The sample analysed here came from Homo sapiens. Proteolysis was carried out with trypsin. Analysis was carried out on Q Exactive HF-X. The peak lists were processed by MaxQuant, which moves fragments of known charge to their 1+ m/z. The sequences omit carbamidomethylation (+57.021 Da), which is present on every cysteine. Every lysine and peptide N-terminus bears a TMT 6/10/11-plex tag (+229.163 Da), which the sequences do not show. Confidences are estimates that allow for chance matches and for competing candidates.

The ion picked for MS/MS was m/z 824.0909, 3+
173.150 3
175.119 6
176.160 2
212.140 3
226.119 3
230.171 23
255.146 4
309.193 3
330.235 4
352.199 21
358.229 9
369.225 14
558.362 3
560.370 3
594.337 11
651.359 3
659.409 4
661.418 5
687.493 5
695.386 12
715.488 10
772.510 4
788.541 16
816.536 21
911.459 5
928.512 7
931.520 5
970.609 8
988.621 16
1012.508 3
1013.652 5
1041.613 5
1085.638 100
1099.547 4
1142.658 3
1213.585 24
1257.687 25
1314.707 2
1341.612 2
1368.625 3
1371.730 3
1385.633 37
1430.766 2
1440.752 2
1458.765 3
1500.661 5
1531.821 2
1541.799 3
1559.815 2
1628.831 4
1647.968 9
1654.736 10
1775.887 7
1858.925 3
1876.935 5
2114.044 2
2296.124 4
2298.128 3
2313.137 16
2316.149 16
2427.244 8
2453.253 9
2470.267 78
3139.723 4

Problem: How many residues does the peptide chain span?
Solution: Residues: 20.

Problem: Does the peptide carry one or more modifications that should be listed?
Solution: Yes. Reportable: deamidation on N6.

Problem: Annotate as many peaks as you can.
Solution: y1 +R = 175.119, y3 +PP = 369.225, y5 +PQ = 594.337, y6 +T = 695.386, y8 +SE = 911.459, y9 +T = 1012.508, y10 +S = 1099.547, y12 +GG = 1213.585, y14 +GD = 1385.633, y15 +N(+0.98) = 1500.661, y17 +PG = 1654.736, b1 +Q = 358.229, b2 +K = 715.488, b3 +T = 816.536, b5 +PG = 970.609, b6 +N(+0.98) = 1085.638, b7 +G = 1142.658, b8 +D = 1257.687, b9 +G = 1314.707, b10 +G = 1371.730, b11 +S = 1458.765, b12 +T = 1559.815, b14 +SE = 1775.887, b15 +T = 1876.935, y2-NH3 = 255.146, y3-NH3 = 352.199, b11-H2O = 1440.752, b12-H2O = 1541.799, b13-H2O = 1628.831, b15-H2O = 1858.925, a1 = 330.235, a2 = 687.493, a3 = 788.541, a11 = 1430.766, a12 = 1531.821, parent = 2470.267, int. PQ = 226.119, whole tag = 230.171

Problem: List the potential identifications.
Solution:
1. QKTPGN(+0.98)GDGGSTSETPQPPR (firm)